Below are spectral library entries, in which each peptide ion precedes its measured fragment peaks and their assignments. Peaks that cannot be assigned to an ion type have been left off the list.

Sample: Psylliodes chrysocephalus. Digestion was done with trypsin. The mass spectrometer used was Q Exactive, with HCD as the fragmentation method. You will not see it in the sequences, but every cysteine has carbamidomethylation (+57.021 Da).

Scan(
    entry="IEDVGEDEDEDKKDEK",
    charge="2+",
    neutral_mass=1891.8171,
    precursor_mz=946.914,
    mz=np.array([215.139, 243.134, 258.144, 276.156, 358.160, 391.184, 401.168, 519.280, 647.374, 718.807, 758.329, 759.340, 768.342, 816.852, 817.337, 825.855, 873.866, 881.867, 890.376, 937.918, 938.407, 1135.513, 1250.546, 1418.595, 1436.599, 1617.677, 1650.706]),
    int=np.array([284, 307, 379, 557, 999, 261, 77, 110, 357, 265, 111, 117, 626, 78, 73, 588, 114, 63, 219, 559, 400, 130, 246, 79, 711, 310, 194]),
    ann=["a_2", "b_2", "y_2-H2O", "y_2", "b_3", "y_3", "int EDVG", "y_4", "y_5", "y_12++", "b_7", "y_13-H2O++", "y_13++", "y_14-H2O++", "y_14-NH3++", "y_14++", "b_15++", "y_15-NH3++", "y_15++", "precursor-H2O++", "precursor-NH3++", "y_9", "y_10", "y_12-H2O", "y_12", "b_14", "y_14"]
)
Match confidence: high

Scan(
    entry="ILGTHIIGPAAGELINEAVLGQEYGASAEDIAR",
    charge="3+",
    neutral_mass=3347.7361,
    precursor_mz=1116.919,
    mz=np.array([244.093, 246.156, 315.130, 359.240, 414.197, 428.214, 474.267, 522.304, 603.310, 615.846, 635.389, 672.389, 674.347, 728.932, 748.473, 761.379, 785.953, 805.498, 832.416, 850.473, 876.988, 877.484, 885.991, 889.438, 927.018, 935.518, 973.588, 1044.622, 1052.502, 1101.649, 1181.543, 1230.682, 1292.579, 1309.602, 1343.770, 1349.600, 1366.624, 1456.853, 1462.693, 1479.708, 1578.773, 1649.817, 1699.946, 1770.985, 1870.052, 1892.907, 1983.134]),
    int=np.array([95, 87, 172, 110, 59, 72, 94, 65, 78, 246, 131, 192, 117, 76, 197, 274, 70, 75, 124, 333, 43, 90, 188, 458, 44, 152, 64, 107, 439, 40, 289, 183, 66, 177, 169, 71, 999, 222, 37, 511, 145, 95, 49, 72, 117, 69, 51]),
    ann=["int NE", "y_2", "int NEA", "y_3", "int NEAV", "int INEA", "y_4", "b_5", "y_5", "b_13++", "b_6", "b_14++", "y_6", "b_15++", "b_7", "y_7", "b_16++", "b_8", "y_8", "b_17++", "b_18-H2O++", "b_18-NH3++", "b_18++", "y_9", "b_19-NH3++", "b_19++", "b_10", "b_11", "y_10", "b_12", "y_11", "b_13", "y_12-NH3", "y_12", "b_14", "y_13-NH3", "y_13", "b_15", "y_14-NH3", "y_14", "y_15", "y_16", "b_17", "b_18", "b_19", "y_18", "b_20"]
)
Match confidence: high

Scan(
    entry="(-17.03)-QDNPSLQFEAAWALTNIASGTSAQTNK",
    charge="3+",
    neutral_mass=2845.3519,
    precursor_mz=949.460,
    mz=np.array([216.098, 261.155, 341.109, 348.154, 362.205, 366.182, 410.166, 426.233, 438.162, 490.262, 497.200, 507.183, 525.193, 561.298, 587.287, 620.267, 638.278, 648.333, 749.381, 766.339, 806.405, 893.435, 913.405, 946.463, 947.438, 964.471, 1042.434, 1077.552, 1096.517, 1184.527, 1191.597, 1275.613, 1292.639, 1405.721, 1476.747]),
    int=np.array([106, 142, 371, 80, 207, 170, 104, 154, 121, 102, 238, 967, 351, 130, 50, 485, 150, 178, 100, 96, 434, 598, 126, 79, 54, 999, 53, 178, 102, 125, 250, 107, 302, 134, 119]),
    ann=["int TN", "y_2", "b_3", "int FEA", "y_3", "y_7-H2O++", "a_4", "int PSLQ", "b_4", "y_4", "a_5", "b_5-H2O", "b_5", "y_5", "y_12-H2O++", "b_6-H2O", "b_6", "y_6", "y_7", "b_7", "y_8", "y_9", "b_8", "y_10-H2O", "y_10-NH3", "y_10", "b_9", "y_11", "y_21-NH3++", "b_11", "y_12", "y_13-NH3", "y_13", "y_14", "y_15"]
)
Match confidence: high